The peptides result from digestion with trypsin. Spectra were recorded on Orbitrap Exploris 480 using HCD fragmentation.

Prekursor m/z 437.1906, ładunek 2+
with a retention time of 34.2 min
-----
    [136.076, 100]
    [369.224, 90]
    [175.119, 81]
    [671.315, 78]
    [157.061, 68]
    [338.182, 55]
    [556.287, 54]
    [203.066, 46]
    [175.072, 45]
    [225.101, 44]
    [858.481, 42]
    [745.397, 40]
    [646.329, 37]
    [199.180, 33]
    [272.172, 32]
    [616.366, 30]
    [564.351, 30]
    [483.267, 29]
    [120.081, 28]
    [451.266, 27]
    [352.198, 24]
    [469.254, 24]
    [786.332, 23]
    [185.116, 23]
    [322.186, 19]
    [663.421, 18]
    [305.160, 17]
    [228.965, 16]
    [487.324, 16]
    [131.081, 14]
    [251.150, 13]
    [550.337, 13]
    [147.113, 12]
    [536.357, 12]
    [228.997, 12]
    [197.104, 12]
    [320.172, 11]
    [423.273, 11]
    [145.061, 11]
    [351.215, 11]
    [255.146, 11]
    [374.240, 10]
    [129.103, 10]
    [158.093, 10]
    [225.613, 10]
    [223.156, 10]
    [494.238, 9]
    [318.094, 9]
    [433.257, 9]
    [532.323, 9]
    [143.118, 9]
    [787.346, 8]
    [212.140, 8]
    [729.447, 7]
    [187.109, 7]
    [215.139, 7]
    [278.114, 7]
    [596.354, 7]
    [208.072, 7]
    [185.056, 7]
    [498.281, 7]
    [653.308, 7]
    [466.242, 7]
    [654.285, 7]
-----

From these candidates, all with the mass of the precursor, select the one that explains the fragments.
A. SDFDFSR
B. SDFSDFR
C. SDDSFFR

It's C: SDDSFFR.

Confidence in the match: very high
Annotation: 120.081 immonium F, 158.093 y1-NH3, 175.072 a2, 175.119 y1, 185.056 b2-H2O, 203.066 b2, 305.160 y2-NH3, 318.094 b3, 322.186 y2, 469.254 y3, 556.287 y4, 653.308 y5-H2O, 654.285 y5-NH3, 671.315 y5, 786.332 y6